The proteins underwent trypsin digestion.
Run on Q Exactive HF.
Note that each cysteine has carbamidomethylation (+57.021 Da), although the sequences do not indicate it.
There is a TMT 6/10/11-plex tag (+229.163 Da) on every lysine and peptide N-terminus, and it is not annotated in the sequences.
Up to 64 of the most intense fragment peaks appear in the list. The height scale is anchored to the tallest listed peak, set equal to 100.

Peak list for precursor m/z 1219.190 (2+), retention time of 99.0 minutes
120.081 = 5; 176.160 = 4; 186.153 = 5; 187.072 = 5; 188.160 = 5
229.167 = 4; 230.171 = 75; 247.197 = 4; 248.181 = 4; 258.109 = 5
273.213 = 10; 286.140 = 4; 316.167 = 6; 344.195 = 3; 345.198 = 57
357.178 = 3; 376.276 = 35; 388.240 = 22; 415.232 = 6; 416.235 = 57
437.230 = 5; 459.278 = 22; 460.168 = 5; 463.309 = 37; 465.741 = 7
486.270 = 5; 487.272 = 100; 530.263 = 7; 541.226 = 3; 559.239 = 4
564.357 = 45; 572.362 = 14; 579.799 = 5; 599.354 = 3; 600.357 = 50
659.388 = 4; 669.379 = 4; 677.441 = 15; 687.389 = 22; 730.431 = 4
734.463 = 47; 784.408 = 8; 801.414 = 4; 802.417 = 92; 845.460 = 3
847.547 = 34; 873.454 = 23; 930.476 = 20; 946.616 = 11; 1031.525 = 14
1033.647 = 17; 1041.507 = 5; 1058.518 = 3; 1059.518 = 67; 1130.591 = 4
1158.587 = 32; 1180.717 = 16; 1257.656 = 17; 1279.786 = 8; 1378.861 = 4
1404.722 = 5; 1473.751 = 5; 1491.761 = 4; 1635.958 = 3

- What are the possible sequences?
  {"DAALSDAGEVVFSVLGLTSK": 0.99}

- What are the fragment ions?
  {"487.272": "b3", "802.417": "b6", "230.171": "cleaved tag", "1059.518": "b9", "416.235": "b2", "345.198": "b1", "600.357": "b4", "734.463": "y5", "564.357": "y3", "463.309": "y2", "376.276": "y1", "847.547": "y6", "1158.587": "b10", "873.454": "b7", "687.389": "b5", "388.240": "a2", "459.278": "a3", "930.476": "b8", "1257.656": "b11", "1033.647": "y8", "1180.717": "y9", "677.441": "y4", "1031.525": "a9", "572.362": "a4", "946.616": "y7", "1279.786": "y10", "784.408": "b6-H2O", "120.081": "F immonium", "258.109": "internal AGE", "1404.722": "b12", "1473.751": "b13-H2O", "1041.507": "b9-H2O", "187.072": "internal DA", "1130.591": "a10", "286.140": "internal GEV", "1491.761": "b13", "669.379": "b5-H2O", "1378.861": "y11", "1635.958": "y14", "845.460": "a7", "357.178": "internal AGEV"}

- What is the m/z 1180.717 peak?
  m/z 1180.717, ion y9, the last 9 residues (FSVLGLTSK), charge 1+.

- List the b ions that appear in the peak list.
  b1, b2, b3, b4, b5, b6, b7, b8, b9, b10, b11, b12 and b13.

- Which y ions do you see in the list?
  y1, y2, y3, y4, y5, y6, y7, y8, y9, y10, y11 and y14.